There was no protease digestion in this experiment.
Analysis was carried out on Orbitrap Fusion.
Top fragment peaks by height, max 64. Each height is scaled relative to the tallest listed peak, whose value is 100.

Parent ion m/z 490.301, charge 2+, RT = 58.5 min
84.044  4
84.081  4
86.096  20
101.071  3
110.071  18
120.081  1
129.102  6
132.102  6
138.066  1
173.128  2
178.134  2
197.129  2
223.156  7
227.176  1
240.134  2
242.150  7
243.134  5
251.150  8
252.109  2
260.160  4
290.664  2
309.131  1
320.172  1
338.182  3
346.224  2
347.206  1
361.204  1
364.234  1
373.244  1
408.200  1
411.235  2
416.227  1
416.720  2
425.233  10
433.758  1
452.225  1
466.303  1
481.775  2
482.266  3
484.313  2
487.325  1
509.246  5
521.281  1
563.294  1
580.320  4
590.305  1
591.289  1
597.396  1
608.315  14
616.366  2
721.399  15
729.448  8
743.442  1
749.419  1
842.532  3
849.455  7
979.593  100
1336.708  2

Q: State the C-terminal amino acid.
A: That is leucine or isoleucine (L/I).

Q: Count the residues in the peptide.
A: 8 amino acid residues.

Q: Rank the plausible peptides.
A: HLLDKLQL
Confidence in the match: good, 90%

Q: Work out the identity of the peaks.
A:
84.044 Q-17 immonium
84.081 K-17 immonium
86.096 L/I immonium
101.071 Q immonium
110.071 H immonium
132.102 y1
223.156 a2
240.134 b4^2+
242.150 y2-18
243.134 y2-17
251.150 b2
260.160 y2
346.224 b3-18
364.234 b3
373.244 y3
484.313 y4-17
616.366 y5
729.448 y6
842.532 y7
979.593 prec
Another precursor seems to contribute: SLHNGVIQL, 2+, precursor 490.78. Ions: b3 338.182, b4 452.225, b5 509.246, b6 608.315, b7 721.399, b8 849.455